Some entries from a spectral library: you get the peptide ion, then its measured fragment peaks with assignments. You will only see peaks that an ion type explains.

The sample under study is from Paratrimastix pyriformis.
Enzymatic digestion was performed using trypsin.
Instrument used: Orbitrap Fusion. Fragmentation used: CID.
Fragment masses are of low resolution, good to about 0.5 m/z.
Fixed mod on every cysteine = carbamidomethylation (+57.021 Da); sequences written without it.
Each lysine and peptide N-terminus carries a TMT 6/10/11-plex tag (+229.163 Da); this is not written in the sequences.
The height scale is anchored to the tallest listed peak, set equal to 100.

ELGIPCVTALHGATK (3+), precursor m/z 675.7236
-----
371.8: 37 (y5^2+)
376.3: 12 (y1)
428.3: 4 (y6^2+)
454.3: 7 (b2-H2O)
463.8: 7 (y7^2+)
477.4: 24 (y2)
514.3: 4 (y8^2+)
529.2: 7 (b3)
541.3: 18 (b8-H2O^2+)
548.3: 23 (y3)
576.9: 34 (b9-H2O^2+)
587.3: 6 (y4-H2O)
605.4: 100 (y4)
606.4: 9 (y4 iso1)
642.4: 70 (b4 or b10^2+)
669.7: 18 (p-H2O^3+)
692.4: 13 (y11^2+)
710.9: 36 (b11^2+)
739.4: 25 (b5 or b12^2+)
742.4: 54 (y5)
743.6: 6 (y5 iso1)
775.0: 20 (b13^2+)
777.4: 5 (y13^2+)
834.0: 6 (y14^2+)
855.5: 12 (y6)
899.5: 8 (b6)
926.4: 4 (y7)
998.6: 5 (b7)
1099.7: 5 (b8)
-----
Estimated probability: 0.99

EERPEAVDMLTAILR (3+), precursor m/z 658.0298
-----
435.9: 11 (b5^2+)
472.2: 5 (y4)
488.2: 4 (b2)
573.3: 11 (y5)
574.4: 3 (y5 iso1)
578.5: 100 (b8^2+)
627.3: 5 (b3-NH3)
643.9: 26 (b9^2+)
652.3: 10 (p-H2O^3+)
686.4: 9 (y6)
700.4: 6 (b10^2+)
751.1: 18 (b11^2+)
777.8: 20 (b12-NH3^2+ or b12-H2O^2+)
786.7: 37 (b12^2+)
807.9: 21 (y14^2+)
817.5: 33 (y7)
818.6: 21 (y7 iso1)
842.8: 7 (b13^2+)
853.4: 4 (b5-NH3)
899.4: 6 (b14^2+)
932.6: 8 (y8)
-----
Estimated probability: 0.99

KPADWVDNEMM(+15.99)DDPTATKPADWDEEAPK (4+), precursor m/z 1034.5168
-----
435.9: 35 (b4^2+)
473.3: 22 (y2)
544.4: 9 (y3)
578.6: 7 (b6^2+)
587.3: 11 (b1)
635.8: 32 (b7^2+)
757.9: 19 (b9^2+)
802.5: 13 (y5)
823.1: 20 (b10^2+)
870.7: 14 (b4)
872.6: 10 (y11^2+)
917.4: 20 (y6 or b18^3+)
953.9: 12 (b12^2+)
958.6: 8 (y13^2+)
1009.1: 5 (y14^2+)
1011.8: 100 (b13^2+ or b21^3+)
1057.8: 96 (y15^2+)
1103.7: 22 (y7)
1104.7: 9 (y7 iso1)
1112.3: 9 (b23^3+)
1115.4: 28 (y16^2+)
1146.5: 7 (b16^2+)
1155.8: 9 (b6)
1172.7: 13 (y17^2+)
1198.3: 14 (b25^3+)
1221.9: 18 (b26^3+)
1246.4: 13 (y18^2+)
1271.0: 6 (b7)
1386.8: 25 (y10)
1387.8: 9 (y10 iso1)
1433.2: 6 (y21^2+)
1490.9: 6 (y22^2+)
1633.6: 10 (y24^2+)
-----
Estimated probability: 0.85
Not ruled out: KPADWVDNEM(+15.99)MDDPTATKPADWDEEAPK, 0.15